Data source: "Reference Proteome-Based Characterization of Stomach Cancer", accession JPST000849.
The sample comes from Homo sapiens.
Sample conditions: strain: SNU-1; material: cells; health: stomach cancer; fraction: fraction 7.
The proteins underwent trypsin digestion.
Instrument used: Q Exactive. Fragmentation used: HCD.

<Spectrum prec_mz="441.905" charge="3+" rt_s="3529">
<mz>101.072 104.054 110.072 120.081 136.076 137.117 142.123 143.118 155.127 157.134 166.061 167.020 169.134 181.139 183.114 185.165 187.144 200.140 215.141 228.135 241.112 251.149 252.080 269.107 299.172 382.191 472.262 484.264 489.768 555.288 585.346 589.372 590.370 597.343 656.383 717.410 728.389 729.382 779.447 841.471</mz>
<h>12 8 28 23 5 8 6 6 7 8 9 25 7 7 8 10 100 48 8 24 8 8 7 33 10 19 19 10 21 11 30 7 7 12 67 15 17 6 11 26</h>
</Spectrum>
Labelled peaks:
* 155.127 = y1+
* 484.264 = y4+
* 597.343 = y5+
* 299.172 = y5++
* 728.389 = y6+
* 841.471 = y7+
* 489.768 = y8++
* 555.288 = y9++
* 215.141 = b2+
* 137.117 = y1-H2O+
* 187.144 = a2+
* 382.191 = IMH internal
* 472.262 = LMIN internal
* 104.054 = imm(M)
* 110.072 = imm(H)
Proposed sequence: TIMHLMINNTK[Label:13C(6)15N(2)] (secure, 99%)
Mods: a heavy SILAC label on K11; Share of listed intensity explained: 43%; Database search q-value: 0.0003